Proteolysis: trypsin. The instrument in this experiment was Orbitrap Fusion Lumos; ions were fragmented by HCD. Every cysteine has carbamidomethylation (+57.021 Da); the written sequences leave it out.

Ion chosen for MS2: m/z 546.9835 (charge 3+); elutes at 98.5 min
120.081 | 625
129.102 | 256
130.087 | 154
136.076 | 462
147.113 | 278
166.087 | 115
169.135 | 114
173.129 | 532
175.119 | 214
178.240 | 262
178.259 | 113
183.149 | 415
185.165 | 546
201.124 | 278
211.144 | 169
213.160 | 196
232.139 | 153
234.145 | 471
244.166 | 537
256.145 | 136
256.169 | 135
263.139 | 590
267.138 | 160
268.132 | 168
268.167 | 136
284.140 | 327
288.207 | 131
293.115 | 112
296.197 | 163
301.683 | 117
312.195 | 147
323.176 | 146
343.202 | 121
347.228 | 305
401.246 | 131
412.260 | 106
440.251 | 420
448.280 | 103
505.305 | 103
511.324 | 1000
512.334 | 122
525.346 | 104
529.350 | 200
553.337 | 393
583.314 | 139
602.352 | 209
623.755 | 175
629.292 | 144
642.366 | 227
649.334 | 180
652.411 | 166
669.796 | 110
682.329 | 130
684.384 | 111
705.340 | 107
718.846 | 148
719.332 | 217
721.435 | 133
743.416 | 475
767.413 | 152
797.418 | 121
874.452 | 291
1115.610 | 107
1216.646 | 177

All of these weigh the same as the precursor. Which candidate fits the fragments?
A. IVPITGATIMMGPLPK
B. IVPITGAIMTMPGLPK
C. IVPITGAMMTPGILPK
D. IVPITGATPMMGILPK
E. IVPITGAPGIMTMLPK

Best fit: B
Tally of matched b and y ions: 9 for A, 11 for B, 6 for C, 6 for D and 6 for E.

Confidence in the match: 99%
Interpreted peaks:
511.32	y5
185.17	a2
244.17	y2
743.42	y7
440.25	PITGA internal
553.34	PITGAI internal
874.45	y8
147.11	y1
129.10	y1-H2O
642.37	y6
213.16	b2
1216.65	y12
652.41	b7
130.09	y1-NH3
312.20	PIT internal
268.17	PGL internal
256.17	y5^2+
343.20	ITGA internal
1115.61	y11